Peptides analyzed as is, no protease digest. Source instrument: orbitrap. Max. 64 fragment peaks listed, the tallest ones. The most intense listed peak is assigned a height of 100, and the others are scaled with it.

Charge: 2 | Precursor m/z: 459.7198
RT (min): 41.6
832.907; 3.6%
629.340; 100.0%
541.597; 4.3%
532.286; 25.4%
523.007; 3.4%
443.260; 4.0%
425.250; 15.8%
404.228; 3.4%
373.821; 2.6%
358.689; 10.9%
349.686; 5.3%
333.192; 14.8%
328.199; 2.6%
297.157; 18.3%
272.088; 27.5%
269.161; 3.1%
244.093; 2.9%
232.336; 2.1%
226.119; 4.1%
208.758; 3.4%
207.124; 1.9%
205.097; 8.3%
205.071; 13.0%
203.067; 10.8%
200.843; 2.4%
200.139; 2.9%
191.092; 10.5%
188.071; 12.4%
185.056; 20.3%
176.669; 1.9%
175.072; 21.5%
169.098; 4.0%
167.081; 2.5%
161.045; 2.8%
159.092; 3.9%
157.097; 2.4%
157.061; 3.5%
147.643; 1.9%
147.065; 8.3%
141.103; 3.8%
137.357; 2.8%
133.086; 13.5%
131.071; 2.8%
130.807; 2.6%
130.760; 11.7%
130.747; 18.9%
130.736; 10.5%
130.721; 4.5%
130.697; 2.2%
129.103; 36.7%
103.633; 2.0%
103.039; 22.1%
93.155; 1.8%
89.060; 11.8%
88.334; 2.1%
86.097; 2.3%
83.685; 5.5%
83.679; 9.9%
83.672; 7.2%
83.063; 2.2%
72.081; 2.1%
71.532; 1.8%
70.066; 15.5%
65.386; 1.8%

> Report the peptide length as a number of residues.
Number of residues: 9.

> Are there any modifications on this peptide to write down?
No, none.

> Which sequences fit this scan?
  DSSPAGAKW - 99%

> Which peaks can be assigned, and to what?
P immonium: 70.066
internal-PA-CO: 141.103
W immonium: 159.092
internal-PA: 169.098
a2: 175.072
b2-H2O: 185.056
internal-AK: 200.139
b2: 203.067
y1: 205.097
internal-PAG: 226.119
b3-H2O: 272.088
internal-PAGA: 297.157
internal-AGAK: 328.199
y2: 333.192
y7-H2O(2+): 349.686
y7(2+): 358.689
y3: 404.228
internal-PAGAK: 425.250
y5: 532.286
y6: 629.340